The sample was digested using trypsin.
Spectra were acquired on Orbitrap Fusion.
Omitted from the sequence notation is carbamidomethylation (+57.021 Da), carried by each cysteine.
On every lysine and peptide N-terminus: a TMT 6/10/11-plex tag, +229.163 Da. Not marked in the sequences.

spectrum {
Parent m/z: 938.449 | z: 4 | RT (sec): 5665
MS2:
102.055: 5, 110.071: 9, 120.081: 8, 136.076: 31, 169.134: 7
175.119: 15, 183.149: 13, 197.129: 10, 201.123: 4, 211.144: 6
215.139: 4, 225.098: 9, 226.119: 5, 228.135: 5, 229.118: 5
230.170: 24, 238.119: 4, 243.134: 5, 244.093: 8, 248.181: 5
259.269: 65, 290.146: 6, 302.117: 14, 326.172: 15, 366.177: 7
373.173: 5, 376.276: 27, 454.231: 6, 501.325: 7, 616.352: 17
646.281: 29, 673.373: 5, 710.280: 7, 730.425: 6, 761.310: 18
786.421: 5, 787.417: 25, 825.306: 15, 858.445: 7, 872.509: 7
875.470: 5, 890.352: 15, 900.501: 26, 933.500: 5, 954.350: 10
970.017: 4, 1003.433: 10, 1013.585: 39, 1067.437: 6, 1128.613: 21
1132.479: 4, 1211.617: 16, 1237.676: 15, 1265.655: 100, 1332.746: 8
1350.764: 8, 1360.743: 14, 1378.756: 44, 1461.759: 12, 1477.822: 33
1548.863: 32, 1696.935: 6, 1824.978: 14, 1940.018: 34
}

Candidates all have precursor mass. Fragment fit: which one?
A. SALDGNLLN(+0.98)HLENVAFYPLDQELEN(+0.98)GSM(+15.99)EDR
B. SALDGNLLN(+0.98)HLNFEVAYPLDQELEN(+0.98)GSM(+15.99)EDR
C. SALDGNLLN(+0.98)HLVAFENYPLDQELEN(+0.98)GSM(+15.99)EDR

SALDGNLLN(+0.98)HLVAFENYPLDQELEN(+0.98)GSM(+15.99)EDR, labeled C. For the b and y ions, the match counts are 16 for A, 16 for B and 18 for C.

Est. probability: 99%
Fragment ions: [(175.12, "y1"), (290.15, "y2"), (710.28, "y6"), (825.31, "y7"), (954.35, "y8"), (1067.44, "y9"), (501.33, "b3"), (616.35, "b4"), (673.37, "b5"), (787.42, "b6"), (900.50, "b7"), (1013.59, "b8"), (1128.61, "b9"), (1378.76, "b11"), (1477.82, "b12"), (1548.86, "b13"), (1824.98, "b15"), (970.02, "b16++"), (646.28, "y6-CH4SO"), (761.31, "y7-CH4SO"), (890.35, "y8-CH4SO"), (1003.43, "y9-CH4SO"), (1132.48, "y10-CH4SO"), (1360.74, "b11-H2O"), (872.51, "a7"), (1350.76, "a11"), (183.15, "internal PL-CO"), (201.12, "internal LD-CO"), (211.14, "internal PL"), (215.14, "internal EL-CO"), (228.14, "internal NL"), (229.12, "internal LD"), (243.13, "internal EL"), (244.09, "internal EN"), (326.17, "internal PLD"), (366.18, "internal LN(+0.98)H"), (454.23, "internal PLDQ"), (102.06, "imm. E"), (110.07, "imm. H"), (120.08, "imm. F"), (136.08, "imm. Y"), (230.17, "cleaved tag")]